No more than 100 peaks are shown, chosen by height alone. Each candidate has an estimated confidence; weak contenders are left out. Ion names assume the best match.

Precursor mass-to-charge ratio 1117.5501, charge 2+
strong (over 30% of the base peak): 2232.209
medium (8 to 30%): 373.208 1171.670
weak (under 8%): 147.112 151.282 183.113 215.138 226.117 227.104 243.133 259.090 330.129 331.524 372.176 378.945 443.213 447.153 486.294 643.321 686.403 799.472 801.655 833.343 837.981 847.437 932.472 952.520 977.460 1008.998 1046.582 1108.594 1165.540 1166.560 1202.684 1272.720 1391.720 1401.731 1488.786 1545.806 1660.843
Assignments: y1 at 147.11 | a2 at 215.14 | b2 at 243.13 | int EEA at 330.13 | b3 at 372.18 | y3 at 373.21 | b4 at 443.21 | int EAMD at 447.15 | y4 at 486.29 | y6 at 686.40 | b8 at 833.34 | y10 at 1171.67 | y11 at 1272.72 | y13 at 1488.79 | y14 at 1545.81 | y15 at 1660.84
What it could be:
1. IEEAMDGSETPQLFTVLPEK, 99%
PTMs: none
Calculated monoisotopic mass: 2233.0824 Da
Error: +1.4 ppm
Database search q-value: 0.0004
Protein's organism: Homo sapiens

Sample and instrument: The sample is from Homo sapiens. The study develops a BioID proximity-labelling design for endogenous p53 in which a T2A-BirA* module is knocked into the TP53 locus and a base editor converts T2A cleavage into a p53-BirA* fusion, giving isogenic control and bait populations. Endogenous-design samples are compared with forced overexpression of p53-BirA* and parental controls by label-free quantification after doxorubicin treatment, in biological triplicate. Experimental condition: strain: HCT116; material: cells; treatment: doxorubicin and biotin; dose: doxorubicin 1 µM; biotin 50 µM; time: 24 h; medium: McCoy's 5A with dialyzed FBS; extract: streptavidin enrichment of biotinylated proteins. Protease: trypsin. Data were collected on Q Exactive. The software merged each recognised isotope cluster into one peak at charge 1.